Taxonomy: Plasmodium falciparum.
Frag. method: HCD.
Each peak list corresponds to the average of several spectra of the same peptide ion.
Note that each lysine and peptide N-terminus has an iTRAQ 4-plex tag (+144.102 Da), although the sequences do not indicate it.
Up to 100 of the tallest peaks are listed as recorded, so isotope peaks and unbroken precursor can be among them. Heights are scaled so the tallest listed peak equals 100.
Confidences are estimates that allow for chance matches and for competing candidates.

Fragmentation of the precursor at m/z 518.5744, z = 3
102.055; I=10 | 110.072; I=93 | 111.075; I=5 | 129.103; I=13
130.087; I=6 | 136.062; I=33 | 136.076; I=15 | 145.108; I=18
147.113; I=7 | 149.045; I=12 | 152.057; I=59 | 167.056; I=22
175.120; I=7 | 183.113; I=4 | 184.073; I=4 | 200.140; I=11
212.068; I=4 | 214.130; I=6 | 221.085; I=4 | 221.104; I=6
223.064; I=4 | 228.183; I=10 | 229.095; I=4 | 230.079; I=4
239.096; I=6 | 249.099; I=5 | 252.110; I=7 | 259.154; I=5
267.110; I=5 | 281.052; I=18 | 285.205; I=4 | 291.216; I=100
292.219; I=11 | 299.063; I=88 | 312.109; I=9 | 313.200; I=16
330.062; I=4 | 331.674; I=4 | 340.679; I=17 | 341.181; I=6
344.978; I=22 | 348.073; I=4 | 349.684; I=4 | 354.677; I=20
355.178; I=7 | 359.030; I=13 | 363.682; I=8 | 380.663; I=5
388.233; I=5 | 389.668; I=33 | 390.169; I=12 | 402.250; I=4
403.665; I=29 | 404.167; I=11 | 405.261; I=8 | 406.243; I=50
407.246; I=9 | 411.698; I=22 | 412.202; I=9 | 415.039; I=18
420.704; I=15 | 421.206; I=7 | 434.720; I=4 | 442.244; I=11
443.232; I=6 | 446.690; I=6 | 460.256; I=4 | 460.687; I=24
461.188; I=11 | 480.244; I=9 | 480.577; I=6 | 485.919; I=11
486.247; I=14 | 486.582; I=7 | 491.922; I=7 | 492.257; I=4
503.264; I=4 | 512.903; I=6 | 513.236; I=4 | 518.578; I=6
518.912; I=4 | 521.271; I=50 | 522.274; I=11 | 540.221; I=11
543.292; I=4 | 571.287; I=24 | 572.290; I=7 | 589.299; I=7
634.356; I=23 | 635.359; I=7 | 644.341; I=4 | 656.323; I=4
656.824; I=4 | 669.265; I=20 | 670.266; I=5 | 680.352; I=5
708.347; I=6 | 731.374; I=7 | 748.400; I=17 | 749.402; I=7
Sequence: S[+79.9663]VEEHNIDDK
Match probability: 99%
Mods: phosphorylation on S1 | Monoisotopic mass: 1552.7014 Da | Intensity explained: 55% | Order taken from the database: V2-E3
Peak identities: 102.055 imm. E, 110.072 imm. H, 111.075 imm. H M+1, 145.108 intact tag, 249.099 internal-EH-18, 252.110 internal-HN, 267.110 internal-EH, 291.216 y1, 292.219 y1 M+1, 312.109 b1, 313.200 b2-98, 354.677 b5-98^2+, 355.178 b5-98^2+ M+1, 388.233 y2-18, 403.665 b5^2+, 404.167 b5^2+ M+1, 406.243 y2, 407.246 y2 M+1, 411.698 b6-98^2+, 412.202 b6-98^2+ M+1, 434.720 y6-17^2+, 442.244 b3-98, 443.232 y6^2+, 460.687 b6^2+, 461.188 b6^2+ M+1, 485.919 precursor-98^3+, 486.247 precursor-98^3+ M+1, 486.582 precursor-98^3+ M+2, 503.264 y3-18, 512.903 precursor-17^3+, 513.236 precursor-17^3+ M+1, 518.578 precursor^3+, 518.912 precursor^3+ M+1, 521.271 y3, 522.274 y3 M+1, 540.221 b3, 571.287 b4-98, 572.290 b4-98 M+1, 634.356 y4, 635.359 y4 M+1, 669.265 b4, 670.266 b4 M+1, 708.347 b5-98, 731.374 y5-17, 748.400 y5, 749.402 y5 M+1